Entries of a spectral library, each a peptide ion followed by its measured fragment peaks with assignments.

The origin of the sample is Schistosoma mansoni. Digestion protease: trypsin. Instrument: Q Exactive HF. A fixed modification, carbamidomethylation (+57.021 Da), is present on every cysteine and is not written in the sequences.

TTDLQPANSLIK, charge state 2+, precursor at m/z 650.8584
moz: 101.0711 height: 5 ion: imm Q; moz: 110.0711 height: 3
moz: 120.0807 height: 1; moz: 129.1016 height: 5 ion: y1-18
moz: 130.0861 height: 12 ion: y1-17; moz: 136.0753 height: 3
moz: 147.1121 height: 6 ion: y1; moz: 157.0968 height: 6
moz: 175.1073 height: 11 ion: a2; moz: 185.0918 height: 10 ion: b2-18
moz: 185.1643 height: 5; moz: 187.1434 height: 1
moz: 198.0530 height: 5; moz: 201.1227 height: 9 ion: internal SL
moz: 203.1022 height: 8 ion: b2; moz: 217.0816 height: 2 ion: internal TD
moz: 228.1336 height: 1; moz: 229.1172 height: 5 ion: internal DL
moz: 242.1497 height: 3 ion: internal LQ; moz: 256.0924 height: 3
moz: 260.1967 height: 2 ion: y2; moz: 283.1396 height: 8 ion: internal PAN
moz: 300.1180 height: 19 ion: b3-18; moz: 318.1287 height: 27 ion: b3
moz: 330.1662 height: 1 ion: internal TDL; moz: 351.2022 height: 2
moz: 352.1612 height: 2; moz: 357.1755 height: 1 ion: internal DLQ
moz: 359.0294 height: 2; moz: 370.1723 height: 5 ion: internal PANS
moz: 373.2818 height: 2 ion: y3; moz: 394.1711 height: 1
moz: 398.5391 height: 2; moz: 398.5709 height: 3
moz: 403.2186 height: 5 ion: a4; moz: 431.2131 height: 6 ion: b4
moz: 455.2605 height: 6; moz: 460.3120 height: 4 ion: y4
moz: 463.1924 height: 2; moz: 465.2447 height: 10
moz: 466.2273 height: 2; moz: 481.2027 height: 3
moz: 483.2546 height: 12 ion: internal PANSL; moz: 486.2166 height: 1
moz: 541.2610 height: 1 ion: b5-18; moz: 574.3553 height: 6 ion: y5
moz: 576.2787 height: 3; moz: 579.3127 height: 2
moz: 596.3408 height: 9 ion: internal PANSLI; moz: 645.3928 height: 3 ion: y6
moz: 665.3044 height: 2; moz: 670.4953 height: 1
moz: 724.4379 height: 2 ion: y7-18; moz: 725.4193 height: 2 ion: y7-17
moz: 728.8058 height: 1; moz: 742.4424 height: 100 ion: y7
moz: 852.4948 height: 6 ion: y8-18; moz: 853.4763 height: 18 ion: y8-17
moz: 870.5058 height: 3 ion: y8; moz: 950.6801 height: 2
moz: 983.5869 height: 7 ion: y9; moz: 1012.5071 height: 1
moz: 1081.5840 height: 2 ion: y10-17; moz: 1098.6069 height: 9 ion: y10
Reliability: near certain